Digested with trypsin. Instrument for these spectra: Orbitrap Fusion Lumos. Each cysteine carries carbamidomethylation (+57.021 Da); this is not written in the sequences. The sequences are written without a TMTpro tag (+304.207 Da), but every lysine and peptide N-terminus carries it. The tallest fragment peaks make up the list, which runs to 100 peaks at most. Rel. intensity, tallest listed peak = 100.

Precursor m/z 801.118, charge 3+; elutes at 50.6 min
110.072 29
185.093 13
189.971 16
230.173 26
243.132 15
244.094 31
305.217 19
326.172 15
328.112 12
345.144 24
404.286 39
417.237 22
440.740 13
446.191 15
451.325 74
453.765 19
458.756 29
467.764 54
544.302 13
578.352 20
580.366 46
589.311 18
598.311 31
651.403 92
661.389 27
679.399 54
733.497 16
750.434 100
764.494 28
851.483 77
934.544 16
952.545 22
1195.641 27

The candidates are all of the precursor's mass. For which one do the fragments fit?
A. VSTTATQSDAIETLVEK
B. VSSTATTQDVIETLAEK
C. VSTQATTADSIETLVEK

Answer: B
b and y ions matched to peaks: 4 for A, 11 for B and 3 for C.

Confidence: confident
Assigned peaks: 451.33 y1, 580.37 y2, 651.40 y3, 764.49 y4, 661.39 y9 2+, 404.29 b1, 578.35 b3, 679.40 b4, 750.43 b5, 851.48 b6, 952.55 b7, 1195.64 b9, 244.09 int QD, 345.14 int TQD, 446.19 int TTQD, 305.22 whole tag